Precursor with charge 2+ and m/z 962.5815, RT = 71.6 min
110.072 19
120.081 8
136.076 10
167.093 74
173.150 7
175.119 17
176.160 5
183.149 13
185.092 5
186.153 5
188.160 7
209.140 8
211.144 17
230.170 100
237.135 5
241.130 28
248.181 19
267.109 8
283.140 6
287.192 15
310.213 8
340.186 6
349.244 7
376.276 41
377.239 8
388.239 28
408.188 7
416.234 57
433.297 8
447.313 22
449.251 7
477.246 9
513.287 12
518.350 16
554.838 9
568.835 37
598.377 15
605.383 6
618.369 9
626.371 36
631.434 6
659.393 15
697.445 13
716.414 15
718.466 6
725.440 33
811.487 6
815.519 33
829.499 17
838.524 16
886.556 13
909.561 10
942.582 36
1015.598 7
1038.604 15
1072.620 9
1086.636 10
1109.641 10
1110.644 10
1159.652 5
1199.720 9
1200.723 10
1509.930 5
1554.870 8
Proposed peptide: [TMT6plex]-GEPLVLAEAPSLAAK[TMT6plex] - 99%
Monoisotopic mass: 1923.1447 Da
Matched intensity: 53%
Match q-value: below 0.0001
Protein's organism: Synechococcus elongatus
Observed mass: 1923.148 Da
Order not fixed by the main ion series: none
Ion assignments: intact tag = 230.170 | b1 = 287.192 | int(PLV) = 310.213 | int(EPL) = 340.186 | y1 = 376.276 | a2 = 388.239 | b2 = 416.234 | y2 = 447.313 | b3 = 513.287 | y3 = 518.350 | a4 = 598.377 | b4 = 626.371 | y4 = 631.434 | a5 = 697.445 | y5 = 718.466 | b5 = 725.440 | y6 = 815.519 | b6 = 838.524 | y7 = 886.556 | b7 = 909.561 | y8 = 1015.598 | b8 = 1038.604 | y9 = 1086.636 | b9 = 1109.641 | b9 M+1 = 1110.644 | y10 = 1199.720 | y10 M+1 = 1200.723

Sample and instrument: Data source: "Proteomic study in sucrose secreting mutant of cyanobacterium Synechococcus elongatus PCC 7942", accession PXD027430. Species sampled: Synechococcus elongatus PCC 7942 = FACHB-805. Conditions of this sample: strain: PCC 7942. Protease: trypsin. Instrument = Q Exactive HF.